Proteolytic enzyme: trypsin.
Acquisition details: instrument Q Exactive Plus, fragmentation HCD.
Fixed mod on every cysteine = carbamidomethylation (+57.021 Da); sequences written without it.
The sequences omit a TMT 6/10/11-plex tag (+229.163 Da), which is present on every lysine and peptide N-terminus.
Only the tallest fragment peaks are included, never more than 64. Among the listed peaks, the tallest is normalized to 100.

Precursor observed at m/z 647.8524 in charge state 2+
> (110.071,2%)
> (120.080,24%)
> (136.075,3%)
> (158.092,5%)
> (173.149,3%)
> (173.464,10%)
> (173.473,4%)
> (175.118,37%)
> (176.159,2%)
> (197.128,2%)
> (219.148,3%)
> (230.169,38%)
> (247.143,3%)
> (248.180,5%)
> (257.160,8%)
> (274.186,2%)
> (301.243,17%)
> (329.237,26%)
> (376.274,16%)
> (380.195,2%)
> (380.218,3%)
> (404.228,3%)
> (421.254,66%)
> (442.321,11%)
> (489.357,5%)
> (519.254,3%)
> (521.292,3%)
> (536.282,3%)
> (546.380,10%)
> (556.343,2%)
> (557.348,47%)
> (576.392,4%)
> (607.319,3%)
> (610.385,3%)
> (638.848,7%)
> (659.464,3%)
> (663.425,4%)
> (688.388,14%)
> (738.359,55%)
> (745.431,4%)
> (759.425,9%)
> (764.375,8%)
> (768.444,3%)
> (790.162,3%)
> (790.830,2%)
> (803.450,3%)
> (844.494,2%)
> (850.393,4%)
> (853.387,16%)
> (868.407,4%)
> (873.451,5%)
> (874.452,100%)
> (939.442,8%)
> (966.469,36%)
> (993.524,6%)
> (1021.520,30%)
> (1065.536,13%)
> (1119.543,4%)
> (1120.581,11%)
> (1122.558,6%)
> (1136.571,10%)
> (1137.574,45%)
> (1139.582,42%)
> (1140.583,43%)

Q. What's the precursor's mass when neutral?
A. First m/z − 1.00728, then × 2: 1293.690 Da.

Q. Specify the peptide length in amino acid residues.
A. It has 9 residues.

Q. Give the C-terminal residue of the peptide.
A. Arginine, R.

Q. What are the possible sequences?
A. VLDMADFVR (0.99)

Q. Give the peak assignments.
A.
* 175.118 = y1
* 274.186 = y2
* 421.254 = y3
* 536.282 = y4
* 607.319 = y5
* 738.359 = y6
* 853.387 = y7
* 966.469 = y8
* 329.237 = b1
* 442.321 = b2
* 557.348 = b3
* 688.388 = b4
* 759.425 = b5
* 874.452 = b6
* 1021.520 = b7
* 1120.581 = b8
* 158.092 = y1-17
* 257.160 = y2-17
* 404.228 = y3-17
* 519.254 = y4-17
* 301.243 = a1
* 993.524 = a7
* 638.848 = precursor-18^2
* 219.148 = internal-FV-28
* 247.143 = internal-FV
* 120.080 = immonium F
* 230.169 = tag ion

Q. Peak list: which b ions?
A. b1, b2, b3, b4, b5, b6, b7 and b8.

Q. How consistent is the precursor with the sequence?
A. The theoretical m/z is 647.8550, which gives an error of -4.0 ppm.